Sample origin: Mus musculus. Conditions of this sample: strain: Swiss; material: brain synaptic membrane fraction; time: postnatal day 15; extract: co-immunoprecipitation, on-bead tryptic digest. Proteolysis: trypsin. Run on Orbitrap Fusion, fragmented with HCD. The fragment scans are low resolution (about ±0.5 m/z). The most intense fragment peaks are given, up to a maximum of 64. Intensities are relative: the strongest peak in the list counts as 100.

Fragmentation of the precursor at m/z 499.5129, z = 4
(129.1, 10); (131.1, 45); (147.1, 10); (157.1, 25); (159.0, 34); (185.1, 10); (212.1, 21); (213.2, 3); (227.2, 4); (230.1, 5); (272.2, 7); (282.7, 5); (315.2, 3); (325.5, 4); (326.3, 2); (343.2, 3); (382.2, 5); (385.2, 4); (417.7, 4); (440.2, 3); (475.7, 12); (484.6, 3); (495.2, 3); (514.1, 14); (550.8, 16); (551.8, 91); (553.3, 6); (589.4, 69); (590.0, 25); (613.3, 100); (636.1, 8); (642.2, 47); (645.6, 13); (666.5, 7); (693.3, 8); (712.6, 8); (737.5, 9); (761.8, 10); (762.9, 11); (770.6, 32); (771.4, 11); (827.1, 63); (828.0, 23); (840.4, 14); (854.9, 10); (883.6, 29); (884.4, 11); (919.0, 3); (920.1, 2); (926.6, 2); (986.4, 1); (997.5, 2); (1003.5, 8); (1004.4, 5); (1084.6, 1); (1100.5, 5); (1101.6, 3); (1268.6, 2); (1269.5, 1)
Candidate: ASALIDRPAPYFERSSSK (confident, 99%)
Mass error: +0.2 ppm | Bond coverage: 13 of 17 | Neutral mass: 1994.022 Da | Order taken from the database: P8-A9, R14-S17
Fragment assignments:
mz,ion
129.1,y1-H2O
131.1,a2
147.1,y1
159.0,b2
212.1,b3-H2O
230.1,b3
282.7,y5²⁺
315.2,a4
343.2,b4
475.7,y12³⁺
495.2,precursor-H2O⁴⁺
514.1,y13³⁺
550.8,y9²⁺
551.8,y14³⁺
553.3,b6-H2O
589.4,y15³⁺
613.3,y16³⁺
642.2,y17³⁺
693.3,y6
712.6,y12²⁺
761.8,y13-NH3²⁺ or y13-H2O²⁺
770.6,y13²⁺
827.1,y14²⁺
840.4,y7
883.6,y15²⁺
919.0,y16²⁺
1003.5,y8
1004.4,y8 isotope
1100.5,y9
1101.6,y9 isotope
1268.6,y11
1269.5,y11 isotope